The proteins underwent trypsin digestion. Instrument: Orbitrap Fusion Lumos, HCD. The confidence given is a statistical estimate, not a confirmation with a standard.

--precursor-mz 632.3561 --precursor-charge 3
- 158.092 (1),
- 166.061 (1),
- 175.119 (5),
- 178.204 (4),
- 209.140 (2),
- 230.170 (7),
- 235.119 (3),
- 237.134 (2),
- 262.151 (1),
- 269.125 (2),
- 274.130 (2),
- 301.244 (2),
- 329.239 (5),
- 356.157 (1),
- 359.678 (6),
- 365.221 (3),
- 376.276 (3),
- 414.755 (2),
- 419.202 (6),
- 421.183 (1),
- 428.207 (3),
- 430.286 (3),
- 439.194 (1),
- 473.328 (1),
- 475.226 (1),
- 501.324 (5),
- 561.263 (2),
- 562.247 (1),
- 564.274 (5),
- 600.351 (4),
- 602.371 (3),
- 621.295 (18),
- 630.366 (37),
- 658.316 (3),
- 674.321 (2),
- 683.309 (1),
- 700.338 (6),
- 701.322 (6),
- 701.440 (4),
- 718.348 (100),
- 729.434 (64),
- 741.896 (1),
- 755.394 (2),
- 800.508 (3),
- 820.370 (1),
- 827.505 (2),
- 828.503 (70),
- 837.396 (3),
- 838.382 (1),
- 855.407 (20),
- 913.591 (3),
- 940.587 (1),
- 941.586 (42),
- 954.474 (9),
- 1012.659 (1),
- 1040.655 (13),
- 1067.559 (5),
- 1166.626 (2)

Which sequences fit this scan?
[TMT6plex]-VTAEVVLVHPGGGSTSR
ID confidence: 99%
Not ruled out: nothing close

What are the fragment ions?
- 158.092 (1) y1-NH3,
- 166.061 (1) n/a,
- 175.119 (5) y1,
- 178.204 (4) n/a,
- 209.140 (2) VH-CO internal,
- 230.170 (7) intact tag,
- 235.119 (3) HP internal,
- 237.134 (2) VH internal,
- 262.151 (1) y2,
- 269.125 (2) PGGG internal,
- 274.130 (2) y6-NH3++,
- 301.244 (2) a1,
- 329.239 (5) b1,
- 356.157 (1) PGGGS internal,
- 359.678 (6) y8++,
- 365.221 (3) n/a,
- 376.276 (3) n/a,
- 414.755 (2) n/a,
- 419.202 (6) y9-H2O++,
- 421.183 (1) n/a,
- 428.207 (3) y9++,
- 430.286 (3) b2,
- 439.194 (1) n/a,
- 473.328 (1) a3,
- 475.226 (1) n/a,
- 501.324 (5) b3,
- 561.263 (2) n/a,
- 562.247 (1) n/a,
- 564.274 (5) y6,
- 600.351 (4) n/a,
- 602.371 (3) a4,
- 621.295 (18) y7,
- 630.366 (37) b4,
- 658.316 (3) n/a,
- 674.321 (2) n/a,
- 683.309 (1) n/a,
- 700.338 (6) y8-H2O,
- 701.322 (6) y8-NH3,
- 701.440 (4) a5,
- 718.348 (100) y8,
- 729.434 (64) b5,
- 741.896 (1) n/a,
- 755.394 (2) n/a,
- 800.508 (3) a6,
- 820.370 (1) n/a,
- 827.505 (2) n/a,
- 828.503 (70) b6,
- 837.396 (3) y9-H2O,
- 838.382 (1) y9-NH3,
- 855.407 (20) y9,
- 913.591 (3) a7,
- 940.587 (1) n/a,
- 941.586 (42) b7,
- 954.474 (9) y10,
- 1012.659 (1) a8,
- 1040.655 (13) b8,
- 1067.559 (5) y11,
- 1166.626 (2) y12

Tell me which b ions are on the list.
b1, b2, b3, b4, b5, b6, b7 and b8.

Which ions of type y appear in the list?
y1, y2, y6, y7, y8, y9, y10, y11 and y12.

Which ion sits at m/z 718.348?
m/z 718.348 is due to y8, that is, the last 8 residues (PGGGSTSR), charge 1+.